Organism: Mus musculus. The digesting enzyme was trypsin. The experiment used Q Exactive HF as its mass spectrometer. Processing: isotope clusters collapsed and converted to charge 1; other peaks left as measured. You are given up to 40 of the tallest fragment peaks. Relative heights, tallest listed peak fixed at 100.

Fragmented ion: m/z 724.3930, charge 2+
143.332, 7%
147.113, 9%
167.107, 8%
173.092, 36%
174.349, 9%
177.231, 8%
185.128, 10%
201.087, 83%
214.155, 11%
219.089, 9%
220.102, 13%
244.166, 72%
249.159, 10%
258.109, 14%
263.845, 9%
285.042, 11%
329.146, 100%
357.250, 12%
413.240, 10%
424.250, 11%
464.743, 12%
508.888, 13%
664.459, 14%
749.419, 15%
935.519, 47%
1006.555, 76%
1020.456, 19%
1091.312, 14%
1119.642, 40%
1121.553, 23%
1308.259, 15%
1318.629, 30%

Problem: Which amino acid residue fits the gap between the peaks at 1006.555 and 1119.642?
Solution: The peaks are 113.087 apart, matching leucine or isoleucine (L/I) with residue mass 113.084.

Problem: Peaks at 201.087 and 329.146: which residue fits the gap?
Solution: A gap of 128.059 fits glutamine (Q), residue mass 128.059.

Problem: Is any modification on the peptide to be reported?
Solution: Negative.

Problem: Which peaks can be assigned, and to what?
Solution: 147.113 = y(1) +K; 244.166 = y(2) +P; 357.250 = y(3) +L; 749.419 = y(6) +QYT; 935.519 = y(8) +SV; 1006.555 = y(9) +A; 1119.642 = y(10) +L; 201.087 = b(2) +AE; 329.146 = b(3) +Q; 173.092 = a(2); 185.128 = int. LA; 258.109 = int. EQ

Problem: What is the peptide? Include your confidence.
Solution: AEQLASVQYTLPK [confident]